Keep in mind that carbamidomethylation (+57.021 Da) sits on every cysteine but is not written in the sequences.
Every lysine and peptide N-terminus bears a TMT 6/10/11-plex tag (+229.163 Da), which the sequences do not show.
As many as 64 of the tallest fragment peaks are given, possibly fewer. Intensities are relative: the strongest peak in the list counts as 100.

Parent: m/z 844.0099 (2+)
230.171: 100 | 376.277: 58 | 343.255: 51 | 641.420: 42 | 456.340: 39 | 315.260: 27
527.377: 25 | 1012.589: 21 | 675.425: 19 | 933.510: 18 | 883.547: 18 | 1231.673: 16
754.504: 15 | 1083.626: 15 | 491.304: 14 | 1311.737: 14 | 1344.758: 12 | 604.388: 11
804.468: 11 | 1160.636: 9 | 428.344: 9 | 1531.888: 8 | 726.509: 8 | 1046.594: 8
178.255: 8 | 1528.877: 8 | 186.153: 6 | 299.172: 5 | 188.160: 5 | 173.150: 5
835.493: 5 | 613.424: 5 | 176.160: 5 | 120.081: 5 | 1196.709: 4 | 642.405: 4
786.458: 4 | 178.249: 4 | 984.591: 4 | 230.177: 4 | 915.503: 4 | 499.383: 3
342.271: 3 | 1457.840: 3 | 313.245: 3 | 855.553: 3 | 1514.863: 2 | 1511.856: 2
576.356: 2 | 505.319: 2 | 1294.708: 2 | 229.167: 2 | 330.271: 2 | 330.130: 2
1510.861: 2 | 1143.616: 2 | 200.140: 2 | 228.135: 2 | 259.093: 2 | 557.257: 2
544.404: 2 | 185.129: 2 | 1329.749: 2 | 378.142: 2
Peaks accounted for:
| m/z | ion |
|---|---|
| 185.129 | internal LA |
| 200.140 | internal NI-CO |
| 228.135 | internal NI |
| 230.171 | whole tag |
| 259.093 | internal EE |
| 299.172 | internal LAN |
| 315.260 | a1 |
| 330.130 | internal EEA |
| 343.255 | b1 |
| 376.277 | y1 |
| 428.344 | a2 |
| 456.340 | b2 |
| 491.304 | y2 |
| 499.383 | a3 |
| 527.377 | b3 |
| 604.388 | y3 |
| 613.424 | a4 |
| 641.420 | b4 |
| 675.425 | y4 |
| 726.509 | a5 |
| 754.504 | b5 |
| 786.458 | y5-H2O |
| 804.468 | y5 |
| 835.493 | precursor-NH3²⁺ |
| 855.553 | a6 |
| 883.547 | b6 |
| 915.503 | y6-H2O |
| 933.510 | y6 |
| 984.591 | a7 |
| 1012.589 | b7 |
| 1046.594 | y7 |
| 1083.626 | b8 |
| 1143.616 | y8-NH3 |
| 1160.636 | y8 |
| 1196.709 | b9 |
| 1231.673 | y9 |
| 1294.708 | b10-NH3 |
| 1311.737 | b10 |
| 1344.758 | y10 |
Interpretation: LLANIEEALDK
Conf.: 99%
PTMs: only the fixed ones; Precursor mass error: +4.9 ppm; Intensity explained: 87%; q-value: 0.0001; From protein: Citrate lyase alpha chain (Dhaf_4206, B8FTX1); Residues: 53-63; Organism: Desulfitobacterium hafniense; Precursor neutral mass: 1686.005 Da; Order not fixed by the main ion series: none

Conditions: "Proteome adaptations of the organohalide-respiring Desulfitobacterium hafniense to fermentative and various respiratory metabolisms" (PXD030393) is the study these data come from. The sample was prepared from Desulfitobacterium hafniense DCB-2. Sample conditions: strain: DCB-2; material: cells; extract: OFF-Gel peptide fraction; fraction: 01. The protein sample was treated with trypsin for digestion. These are HCD spectra acquired on Orbitrap Fusion Lumos.